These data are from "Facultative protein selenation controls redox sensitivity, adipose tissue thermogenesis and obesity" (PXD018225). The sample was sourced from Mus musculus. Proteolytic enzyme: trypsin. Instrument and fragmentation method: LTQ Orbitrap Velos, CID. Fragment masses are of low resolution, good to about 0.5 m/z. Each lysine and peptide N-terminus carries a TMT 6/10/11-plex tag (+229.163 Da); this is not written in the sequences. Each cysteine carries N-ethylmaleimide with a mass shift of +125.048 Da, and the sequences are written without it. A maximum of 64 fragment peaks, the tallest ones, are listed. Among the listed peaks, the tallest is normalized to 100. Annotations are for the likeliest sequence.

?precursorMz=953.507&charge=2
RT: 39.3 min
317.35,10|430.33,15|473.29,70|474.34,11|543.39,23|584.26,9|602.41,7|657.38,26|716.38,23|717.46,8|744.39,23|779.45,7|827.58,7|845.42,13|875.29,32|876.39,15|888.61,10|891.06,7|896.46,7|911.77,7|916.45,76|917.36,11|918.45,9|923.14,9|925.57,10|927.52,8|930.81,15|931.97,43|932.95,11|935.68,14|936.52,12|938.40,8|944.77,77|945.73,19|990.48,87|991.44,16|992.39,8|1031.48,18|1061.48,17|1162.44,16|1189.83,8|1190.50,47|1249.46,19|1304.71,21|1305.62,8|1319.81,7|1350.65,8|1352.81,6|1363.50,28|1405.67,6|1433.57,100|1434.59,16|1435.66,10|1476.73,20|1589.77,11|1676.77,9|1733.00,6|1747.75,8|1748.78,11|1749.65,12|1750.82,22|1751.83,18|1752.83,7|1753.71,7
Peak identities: 317.35 b1 | 430.33 b2 | 473.29 y2 | 474.34 y2 isotope | 543.39 b3 | 584.26 y3-H2O | 602.41 y3 | 657.38 b4 | 716.38 y4 | 717.46 y4 isotope | 744.39 b5 | 845.42 y5 | 875.29 b6 | 876.39 b6 isotope | 916.45 y6 | 917.36 y6 isotope | 944.77 prec-H2O^2+ | 990.48 b7 | 991.44 b7 isotope | 1031.48 y7 | 1061.48 b8 | 1162.44 y8 | 1190.50 b9 | 1249.46 y9 | 1304.71 b10 | 1305.62 b10 isotope | 1363.50 y10 | 1405.67 a11 | 1433.57 b11 | 1434.59 b11 isotope | 1476.73 y11 | 1589.77 y12
Match: SILNSMDAENEPK
Match confidence: confident, 99%
Runners-up: nothing close
PTMs: only the fixed ones
Chemical formula: C75[13C]8H138N18[15N]2O28S
Calculated mass: 1904.9919 Da
Cleavages seen: 11 of 12
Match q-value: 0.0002
From protein: Ubiquitin-protein ligase E3B (Ube3b, Q9ES34)
Position in protein: 102-114
Organism: Mus musculus
Residues the ladder does not order: P12-K13